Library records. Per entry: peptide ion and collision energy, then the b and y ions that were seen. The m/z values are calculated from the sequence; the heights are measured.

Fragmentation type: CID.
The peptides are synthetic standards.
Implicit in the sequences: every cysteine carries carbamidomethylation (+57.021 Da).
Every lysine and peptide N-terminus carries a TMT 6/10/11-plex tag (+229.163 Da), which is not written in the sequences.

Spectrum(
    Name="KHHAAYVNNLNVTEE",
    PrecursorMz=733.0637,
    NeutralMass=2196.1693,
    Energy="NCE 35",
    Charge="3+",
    mz_array=[378.151,477.219,502.314,583.845,587.428,591.262,633.380,690.401,724.487,747.422,803.965,805.882,861.546,910.520,932.432,961.044,1025.565],
    intensity_array=[9,3,2,4,3,3,4,4,3,9,37,1,39,100,1,18,3],
    label=["y3","y4","b5^2","b6^2","b1","y5","b7^2","b8^2","b2","b9^2","b10^2","y14^2","b3","b12^2","y8","b13^2","b14^2"]
)

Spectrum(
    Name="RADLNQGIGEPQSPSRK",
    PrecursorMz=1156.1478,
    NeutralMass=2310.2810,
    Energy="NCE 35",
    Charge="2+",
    mz_array=[376.276,457.308,532.377,572.335,579.327,607.838,619.409,642.349,664.380,685.419,690.875,692.891,716.462,754.905,756.920,798.421,799.462,803.494,813.942,846.947,870.484,890.463,927.521,931.552,963.516,968.514,984.542,1028.605,1097.626,1157.648,1214.669,1283.691,1327.753,1380.743,1384.775,1508.802,1512.833,1595.834,1626.876,1692.887,1854.987,1936.020],
    intensity_array=[13,2,1,2,2,2,6,2,2,2,2,3,3,4,6,3,3,3,14,6,5,3,20,4,6,22,6,17,100,1,21,3,3,2,4,2,1,8,1,5,2,3],
    label=["y1","b2","y2","b3","y8^2","y9^2","y3","b10^2","y10^2","b4","b11^2","y11^2","y4","b12^2","y12^2","b13^2","b5","y5","y13^2","b14^2","y14^2","b15^2","b6","y6","y16^2","b16^2","b7","y7","b8","y8","y9","b10","y10","b11","y11","b12","y12","b13","y13","b14","y15","b16"]
)

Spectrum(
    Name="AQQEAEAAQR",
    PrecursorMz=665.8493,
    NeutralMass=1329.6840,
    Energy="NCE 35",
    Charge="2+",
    mz_array=[287.651,301.207,303.178,374.215,387.691,429.266,445.252,451.720,515.749,557.324,574.294,645.331,686.367,757.404,774.374,886.447,902.433,957.484,1028.521,1030.491,1156.580],
    intensity_array=[4,24,11,4,5,37,93,3,3,69,15,83,69,22,18,100,20,38,43,26,65],
    label=["y5^2","b1","y2","y3","y7^2","b2","y4","y8^2","y9^2","b3","y5","y6","b4","b5","y7","b6","y8","b7","b8","y9","b9"]
)

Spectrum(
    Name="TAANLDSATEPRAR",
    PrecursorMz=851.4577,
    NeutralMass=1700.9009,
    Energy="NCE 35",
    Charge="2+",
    mz_array=[331.218,402.257,444.238,473.292,499.310,587.335,615.315,628.353,686.352,700.419,729.400,764.402,800.437,815.446,887.469,902.478,973.515,1002.496,1074.563,1115.580,1203.605,1229.623,1300.660,1371.698,1456.759,1527.797],
    intensity_array=[2,3,1,4,29,7,1,1,4,17,10,13,6,100,59,3,4,3,3,2,34,1,1,1,2,2],
    label=["b1","y3","y8^2","b3","y4","b4","y11^2","y5","y13^2","b5","y6","b13^2","y7","b6","y8","b7","b8","y9","b9","y10","b10","y11","y12","y13","b12","b13"]
)

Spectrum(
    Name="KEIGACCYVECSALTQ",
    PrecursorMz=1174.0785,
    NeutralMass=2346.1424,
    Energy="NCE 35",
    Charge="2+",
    mz_array=[587.428,716.471,720.873,770.407,829.555,834.928,886.576,914.943,957.613,958.459,993.978,1050.520,1070.482,1101.044,1117.644,1277.675,1440.738,1539.806,1668.849,1828.880,1915.912,1986.949],
    intensity_array=[5,8,15,16,9,24,4,19,9,42,97,100,1,30,4,4,10,21,14,3,2,3],
    label=["b1","b2","b8^2","b9^2","b3","b10^2","b4","b11^2","b5","b12^2","b13^2","b14^2","y9","b15^2","b6","b7","b8","b9","b10","b11","b12","b13"]
)

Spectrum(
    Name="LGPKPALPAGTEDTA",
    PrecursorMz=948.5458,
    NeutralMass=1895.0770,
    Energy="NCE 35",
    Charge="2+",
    mz_array=[343.254,400.276,536.220,568.384,593.241,616.910,652.429,664.278,680.939,700.385,731.463,748.912,761.331,777.422,795.985,853.498,854.586,874.415,904.022,1022.676,1042.505,1135.760,1232.813,1303.850,1360.872,1496.816,1553.837],
    intensity_array=[5,3,1,31,2,5,15,2,29,1,9,5,39,6,37,100,39,16,83,18,9,66,2,7,1,2,6],
    label=["b1","b2","y5","b7^2","y6","b8^2","b9^2","y7","b10^2","y12^2","b11^2","y13^2","y8","y14^2","b12^2","b13^2","b4","y9","b14^2","b6","y11","b7","b8","b9","b10","y13","y14"]
)

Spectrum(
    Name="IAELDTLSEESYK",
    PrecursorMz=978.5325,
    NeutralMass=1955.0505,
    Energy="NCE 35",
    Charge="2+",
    mz_array=[343.254,376.276,414.291,486.248,539.339,543.334,593.314,626.371,650.827,656.418,707.369,755.414,771.445,807.409,872.493,884.456,971.488,985.577,1072.609,1084.572,1185.620,1201.651,1300.647,1330.694,1413.731,1417.726,1542.774,1580.789,1613.811],
    intensity_array=[21,100,11,5,13,32,3,34,3,16,5,34,85,13,32,40,6,13,16,18,73,18,34,19,26,8,11,19,24],
    label=["b1","y1","b2","y6^2","y2","b3","y8^2","y3","y9^2","b4","y10^2","y4","b5","y12^2","b6","y5","y6","b7","b8","y7","y8","b9","y9","b10","y10","b11","y11","b12","y12"]
)

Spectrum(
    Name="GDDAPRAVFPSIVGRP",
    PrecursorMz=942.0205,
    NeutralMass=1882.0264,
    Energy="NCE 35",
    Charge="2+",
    mz_array=[402.219,517.246,588.283,599.856,628.378,648.383,671.851,683.901,685.335,725.430,728.393,741.415,777.927,798.928,806.438,841.437,872.499,884.489,912.474,971.567,1011.542,1042.604,1158.610,1295.758,1366.795,1455.779,1481.822,1554.848,1611.869],
    intensity_array=[6,20,4,2,2,5,2,100,2,6,4,46,5,4,4,3,5,44,27,3,2,7,2,2,10,1,2,2,1],
    label=["b2","b3","b4","y11^2","y6","y12^2","b11^2","y13^2","b5","y7","b12^2","y14^2","b13^2","y15^2","b14^2","b6","y8","b15^2","b7","y9","b8","y10","b9","y12","y13","b12","y14","b13","b14"]
)

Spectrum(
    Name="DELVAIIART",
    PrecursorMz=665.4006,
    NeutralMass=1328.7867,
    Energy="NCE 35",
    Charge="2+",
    mz_array=[276.167,345.197,347.204,460.288,474.240,493.306,573.372,587.324,605.871,644.409,686.392,743.477,757.429,856.561,870.513,983.597,985.604,1054.635],
    intensity_array=[2,38,4,11,51,2,11,47,63,43,51,32,100,48,92,30,43,16],
    label=["y2","b1","y3","y4","b2","y9^2","y5","b3","b9^2","y6","b4","y7","b5","y8","b6","b7","y9","b8"]
)

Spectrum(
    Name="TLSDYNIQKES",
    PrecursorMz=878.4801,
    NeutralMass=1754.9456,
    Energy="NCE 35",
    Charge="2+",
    mz_array=[331.218,444.302,531.334,592.350,646.361,656.833,713.375,720.409,761.438,809.424,825.959,833.493,923.467,947.536,1036.551,1110.599,1164.610,1225.626,1312.658,1425.742],
    intensity_array=[5,4,4,7,40,1,1,12,29,6,100,8,8,6,7,35,6,5,10,7],
    label=["b1","b2","b3","y3","b4","y9^2","y10^2","y4","b9^2","b5","b10^2","y5","b6","y6","b7","y7","b8","y8","y9","y10"]
)

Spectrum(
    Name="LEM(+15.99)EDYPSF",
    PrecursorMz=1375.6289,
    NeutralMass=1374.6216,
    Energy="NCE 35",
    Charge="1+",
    mz_array=[472.297,619.332,748.375,863.402,1026.465,1123.518,1210.550],
    intensity_array=[9,2,7,85,100,4,13],
    label=["b2","b3","b4","b5","b6","b7","b8"]
)

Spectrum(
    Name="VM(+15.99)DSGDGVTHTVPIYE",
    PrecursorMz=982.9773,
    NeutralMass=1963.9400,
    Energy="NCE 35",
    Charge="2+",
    mz_array=[311.124,329.239,476.274,521.261,529.779,591.301,620.329,622.793,673.316,678.333,687.830,721.377,722.851,735.354,771.377,818.862,827.919,850.381,858.436,907.403,909.451,959.483,1006.471,1058.552,1107.519,1115.573,1230.600,1244.578,1287.622,1345.625,1374.654,1444.694,1636.716],
    intensity_array=[11,3,1,71,2,24,10,15,46,3,5,5,57,2,10,10,46,41,9,9,57,8,22,1,18,18,1,14,2,16,16,100,2],
    label=["y2","b1","b2","y4","y9^2","b3","y5","b10^2","b11^2","b4","y13^2","y6","b12^2","b5","b13^2","y15^2","b14^2","b6","y7","b7","b15^2","y8","b8","y9","b9","y10","y11","b10","y12","b11","y13","b12","y15"]
)